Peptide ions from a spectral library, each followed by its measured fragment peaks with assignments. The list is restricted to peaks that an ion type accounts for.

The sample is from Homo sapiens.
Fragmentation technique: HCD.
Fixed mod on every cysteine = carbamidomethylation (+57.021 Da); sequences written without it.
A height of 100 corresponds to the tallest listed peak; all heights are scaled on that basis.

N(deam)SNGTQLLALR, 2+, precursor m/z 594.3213
159.076 → 3 <internal GT>
172.071 → 5 <internal NG>
175.071 → 28 <a2>
175.118 → 42 <y1>
184.071 → 3 <internal SN-18>
185.055 → 5 <b2-18>
185.128 → 3 <internal LA>
202.081 → 5 <internal SN>
203.066 → 22 <b2>
271.174 → 6 <y2-17>
288.202 → 29 <y2>
299.097 → 9 <b3-18>
317.108 → 5 <b3>
359.239 → 86 <y3>
374.129 → 12 <b4>
398.752 → 2 <y7-18(2+)>
427.267 → 10 <y8-18(2+)>
457.165 → 10 <b5-18>
458.151 → 6 <b5-17>
472.323 → 89 <y4>
475.182 → 4 <b5>
484.287 → 10 <y9-18(2+)>
585.221 → 5 <b6-18>
585.320 → 6 <precursor-18(2+)>
585.406 → 82 <y5>
585.820 → 8 <precursor-18(2+) isotope>
696.443 → 15 <y6-17>
698.306 → 3 <b7-18>
699.292 → 7 <b7-17>
713.464 → 100 <y6>
814.512 → 49 <y7>
853.525 → 12 <y8-18>
871.532 → 82 <y8>
967.563 → 5 <y9-18>
968.547 → 14 <y9-17>
985.576 → 23 <y9>
Probability correct: 0.99